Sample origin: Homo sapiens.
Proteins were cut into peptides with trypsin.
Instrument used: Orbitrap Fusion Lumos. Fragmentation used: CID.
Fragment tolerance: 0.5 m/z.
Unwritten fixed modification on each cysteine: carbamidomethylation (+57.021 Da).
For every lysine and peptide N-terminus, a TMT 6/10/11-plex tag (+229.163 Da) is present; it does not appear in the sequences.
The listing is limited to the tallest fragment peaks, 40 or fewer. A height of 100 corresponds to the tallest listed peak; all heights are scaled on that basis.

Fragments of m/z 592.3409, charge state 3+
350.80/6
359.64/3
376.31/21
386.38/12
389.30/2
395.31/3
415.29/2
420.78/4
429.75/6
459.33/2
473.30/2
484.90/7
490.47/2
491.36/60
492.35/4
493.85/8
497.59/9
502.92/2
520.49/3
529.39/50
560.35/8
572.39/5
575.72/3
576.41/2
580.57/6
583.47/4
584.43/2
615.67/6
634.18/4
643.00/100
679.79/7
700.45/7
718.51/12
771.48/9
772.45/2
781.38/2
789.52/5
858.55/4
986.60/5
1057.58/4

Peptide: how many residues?
12 residues long.

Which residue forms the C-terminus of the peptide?
K, lysine.

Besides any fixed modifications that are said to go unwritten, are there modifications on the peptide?
Nope.

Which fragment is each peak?
376.31 -> y1, 386.38 -> b5 2+ or y5-H2O 2+, 395.31 -> y5 2+, 420.78 -> b6-H2O 2+, 429.75 -> b6 2+, 459.33 -> y6 2+, 473.30 -> y2-H2O, 484.90 -> b7-H2O 2+, 491.36 -> y2, 492.35 -> y2 isotope, 493.85 -> b7 2+ or y7-H2O 2+, 502.92 -> y7 2+, 529.39 -> b8 2+, 643.00 -> b10 2+, 718.51 -> y4, 771.48 -> b5, 789.52 -> y5, 858.55 -> b6, 986.60 -> b7, 1057.58 -> b8

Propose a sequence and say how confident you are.
TLQQASQAQVDK 99%

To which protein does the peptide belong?
Importin subunit beta-1 (KPNB1, Q14974), residues 738 to 749.

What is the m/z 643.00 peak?
m/z 643.00 = b10 2+; the first 10 residues (TLQQASQAQV), charge 2+.